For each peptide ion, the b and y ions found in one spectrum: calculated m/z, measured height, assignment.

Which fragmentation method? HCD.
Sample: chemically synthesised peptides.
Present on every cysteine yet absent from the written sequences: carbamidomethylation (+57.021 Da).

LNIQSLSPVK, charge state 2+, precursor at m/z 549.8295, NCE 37
147.1128 197 = y1+; 228.1343 999 = b2+
246.1812 66 = y2+; 341.2183 118 = b3+
343.2340 774 = y3+; 379.7240 2 = y7++
430.2660 412 = y4+; 436.2660 4 = y8++
469.2769 3 = b4+; 493.2875 12 = y9++
543.3501 110 = y5+; 556.3090 5 = b5+
630.3821 578 = y6+; 758.4407 352 = y7+
871.5247 346 = y8+; 985.5677 127 = y9+

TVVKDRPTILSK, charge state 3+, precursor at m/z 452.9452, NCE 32
147.1128 138 = y1+; 201.1234 327 = b2+
234.1448 171 = y2+; 300.1918 18 = b3+
347.2289 48 = y3+; 350.2110 19 = b6++
407.7609 37 = y7++; 449.2613 29 = b8++
460.3130 9 = y4+; 465.2744 83 = y8++
505.8033 65 = b9++; 529.3218 313 = y9++
543.3137 7 = b5+; 578.8561 999 = y10++
605.8613 21 = b11++; 628.3903 56 = y11++
658.4134 20 = y6+; 814.5145 12 = y7+
897.5153 4 = b8+; 929.5414 24 = y8+
1010.5993 36 = b9+; 1057.6365 4 = y9+

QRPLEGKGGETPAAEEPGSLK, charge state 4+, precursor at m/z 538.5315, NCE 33
147.1128 135 = y1+; 251.1552 182 = y5++
260.1969 77 = y2+; 285.1670 249 = b2+
347.2289 60 = y3+; 385.2035 25 = b11+++
404.2504 98 = y4+; 405.2350 26 = b7++
495.3038 40 = b4+; 499.7613 48 = y10++
501.3031 999 = y5+; 526.7778 78 = b10++
577.3016 600 = b11++; 602.2990 24 = b18+++
624.3464 163 = b5+; 625.8280 21 = b12++
630.3457 236 = y6+; 643.3171 36 = y13++
661.3466 340 = b13++; 681.3679 71 = b6+
696.8651 130 = b14++; 759.3883 284 = y7+
761.3864 123 = b15++; 809.4628 57 = b7+
830.4254 308 = y8+; 901.4625 116 = y9+
998.5153 19 = y10+; 1052.5483 21 = b10+

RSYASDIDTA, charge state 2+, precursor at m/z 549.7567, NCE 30
191.1026 432 = y2+; 244.1404 12 = b2+
283.1401 4 = b5++; 306.1296 48 = y3+
340.6536 34 = b6++; 397.1956 37 = b7++
407.2037 46 = b3+; 419.2137 4 = y4+
454.7090 32 = b8++; 478.2408 125 = b4+
505.2329 115 = b9++; 565.2729 98 = b5+
680.2998 999 = b6+; 793.3839 408 = b7+
908.4108 859 = b8+; 1009.4585 25 = b9+

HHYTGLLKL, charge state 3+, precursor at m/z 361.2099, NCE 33
132.1019 119 = y1+; 138.0662 61 = b2++
219.5979 22 = b3++; 243.6861 12 = y4++
260.1969 387 = y2+; 270.1217 56 = b4++
275.1251 999 = b2+; 298.6324 62 = b5++
373.2809 105 = y3+; 438.1884 114 = b3+
486.3650 16 = y4+; 539.2361 14 = b4+
543.3865 52 = y5+; 596.2576 157 = b5+
709.3416 85 = b6+

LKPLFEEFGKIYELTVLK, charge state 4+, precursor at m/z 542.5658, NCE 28
147.1128 127 = y1+; 230.6601 47 = y4++
242.1863 430 = b2+; 260.1969 231 = y2+
287.2021 77 = y5++; 300.1994 72 = b5++
359.2653 129 = y3+; 364.7207 114 = b6++
429.2420 82 = b7++; 433.2551 48 = y7++
437.5955 123 = y11+++; 452.3231 74 = b4+
460.3130 456 = y4+; 523.6238 44 = y13+++
531.2869 53 = b9++; 532.2887 47 = b13+++
553.8446 62 = y9++; 572.6467 33 = y14+++
573.3970 313 = y5+; 582.3553 666 = y10++
599.3915 113 = b5+; 636.6888 217 = b16+++
642.6923 829 = y16+++; 651.8765 71 = b11++
655.8896 999 = y11++; 685.3906 368 = y17+++
702.4396 233 = y6+; 720.4109 907 = y12++
728.4341 121 = b6+; 733.4081 99 = b12++
784.9321 544 = y13++; 797.9294 226 = b13++
854.4714 42 = b14++; 857.4767 94 = b7+
858.4664 281 = y14++; 865.5029 354 = y7+
915.0084 82 = y15++; 978.5870 182 = y8+

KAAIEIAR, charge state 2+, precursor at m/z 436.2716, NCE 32
175.1190 207 = y1+; 200.1394 72 = b2+
246.1561 37 = y2+; 271.1765 45 = b3+
301.1870 9 = y5++; 359.2401 143 = y3+
384.2605 22 = b4+; 488.2827 259 = y4+
513.3031 20 = b5+; 601.3668 253 = y5+
626.3872 11 = b6+; 672.4039 848 = y6+
697.4243 11 = b7+; 743.4410 999 = y7+

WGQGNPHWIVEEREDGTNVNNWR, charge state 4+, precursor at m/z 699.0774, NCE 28
175.1190 28 = y1+; 244.1080 110 = b2+
344.6799 19 = y5++; 361.1983 14 = y2+
372.1666 45 = b3+; 389.1750 30 = b7++
429.1881 14 = b4+; 475.2412 32 = y3+
482.2146 33 = b8++; 589.2841 117 = y4+
680.8213 50 = y11++; 688.3525 58 = y5+
718.6752 49 = y17+++; 745.3426 149 = y12++
751.0261 214 = y18+++; 777.3427 47 = b7+
789.0405 19 = y19+++; 802.3954 66 = y6+
808.0476 300 = y20+++; 809.8638 95 = y13++
811.7037 17 = b21+++; 850.7338 145 = y21+++
859.3981 266 = y14++; 859.9053 268 = b14++
869.7410 999 = y22+++; 915.9401 322 = y15++
960.4646 75 = y8+; 1008.9797 296 = y16++
1053.4749 32 = b18++; 1077.5092 30 = y17++
1126.0356 84 = y18++

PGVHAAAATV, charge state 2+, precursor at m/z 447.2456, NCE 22
110.0706 5 = imm H; 118.0863 401 = y1+
155.0815 16 = b2+; 219.1339 676 = y2+
254.1499 24 = b3+; 267.1452 25 = b6++
290.1711 60 = y3+; 302.6637 120 = b7++
338.1823 423 = b8++; 361.2082 36 = y4+
370.2085 6 = y8++; 388.7061 999 = b9++
391.2088 83 = b4+; 432.2453 21 = y5+
462.2459 100 = b5+; 503.2824 26 = y6+
533.2831 150 = b6+; 604.3202 251 = b7+
640.3413 13 = y7+; 675.3573 964 = b8+
739.4097 7 = y8+; 776.4050 620 = b9+
796.4312 20 = y9+

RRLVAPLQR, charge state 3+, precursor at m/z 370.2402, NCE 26
157.1084 90 = b2++; 175.1190 441 = y1+
213.6504 60 = b3++; 257.1608 563 = y4++
263.1846 52 = b4++; 292.6794 83 = y5++
298.7032 371 = b5++; 303.1775 137 = y2+
347.2296 109 = b6++; 403.7716 617 = b7++
416.2616 203 = y3+; 467.8009 739 = b8++
476.8062 386 = y8++; 513.3143 999 = y4+
584.3515 230 = y5+; 683.4199 114 = y6+
796.5040 76 = y7+